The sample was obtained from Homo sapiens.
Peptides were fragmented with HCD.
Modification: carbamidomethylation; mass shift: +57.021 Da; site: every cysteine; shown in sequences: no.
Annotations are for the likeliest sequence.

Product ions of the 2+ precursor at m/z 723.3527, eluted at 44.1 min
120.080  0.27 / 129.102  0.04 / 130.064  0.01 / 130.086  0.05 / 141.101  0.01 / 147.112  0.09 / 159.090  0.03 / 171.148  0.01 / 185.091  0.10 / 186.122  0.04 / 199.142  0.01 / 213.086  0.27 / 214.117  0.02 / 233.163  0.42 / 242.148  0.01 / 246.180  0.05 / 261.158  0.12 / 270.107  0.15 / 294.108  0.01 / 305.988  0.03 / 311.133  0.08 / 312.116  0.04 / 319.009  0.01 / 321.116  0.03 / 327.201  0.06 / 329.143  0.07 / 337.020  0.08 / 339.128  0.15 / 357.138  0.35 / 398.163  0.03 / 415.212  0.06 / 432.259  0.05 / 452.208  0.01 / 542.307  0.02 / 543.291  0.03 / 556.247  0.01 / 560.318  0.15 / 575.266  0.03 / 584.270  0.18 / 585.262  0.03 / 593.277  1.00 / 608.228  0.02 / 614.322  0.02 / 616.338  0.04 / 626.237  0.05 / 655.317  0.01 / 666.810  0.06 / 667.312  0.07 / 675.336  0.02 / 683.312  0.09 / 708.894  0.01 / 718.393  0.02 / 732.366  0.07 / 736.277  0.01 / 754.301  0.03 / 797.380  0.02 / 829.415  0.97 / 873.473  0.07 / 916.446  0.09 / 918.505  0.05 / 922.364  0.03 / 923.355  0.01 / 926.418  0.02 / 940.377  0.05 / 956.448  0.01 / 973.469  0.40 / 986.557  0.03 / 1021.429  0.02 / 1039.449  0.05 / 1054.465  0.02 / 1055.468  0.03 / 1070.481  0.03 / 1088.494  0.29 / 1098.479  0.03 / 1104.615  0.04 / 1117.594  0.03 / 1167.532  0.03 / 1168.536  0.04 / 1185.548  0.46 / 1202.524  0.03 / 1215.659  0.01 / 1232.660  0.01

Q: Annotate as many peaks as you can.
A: 120.080 (imm(F)) | 129.102 (y1-H2O) | 130.086 (y1-NH3) | 147.112 (y1) | 159.090 (imm(W)) | 185.091 (internal SP) | 213.086 (internal PD) | 233.163 (a2) | 246.180 (y2) | 261.158 (b2) | 270.107 (internal PDG) | 357.138 (internal PDGS) | 398.163 (internal PGDQ) | 415.212 (y7²⁺) | 432.259 (y3) | 542.307 (y4-H2O) | 543.291 (y4-NH3) | 560.318 (y4) | 584.270 (y11-H2O²⁺) | 593.277 (y11²⁺) | 666.810 (y12²⁺) | 667.312 (y12²⁺ iso1) | 675.336 (y5) | 683.312 (internal PGDQWV) | 732.366 (y6) | 829.415 (y7) | 916.446 (y8) | 956.448 (y9-NH3) | 973.469 (y9) | 1070.481 (y10-H2O) | 1088.494 (y10) | 1167.532 (y11-H2O) | 1168.536 (y11-H2O iso1) | 1185.548 (y11)

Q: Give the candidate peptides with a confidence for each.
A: LFPDGSPGDQWVK (99%)

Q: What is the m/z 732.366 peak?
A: What appears at m/z 732.366 is y6, namely the last 6 residues (GDQWVK), charge 1+.

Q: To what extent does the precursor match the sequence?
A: We calculate m/z 723.3566, so the error is -5.4 ppm.

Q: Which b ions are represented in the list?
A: b2.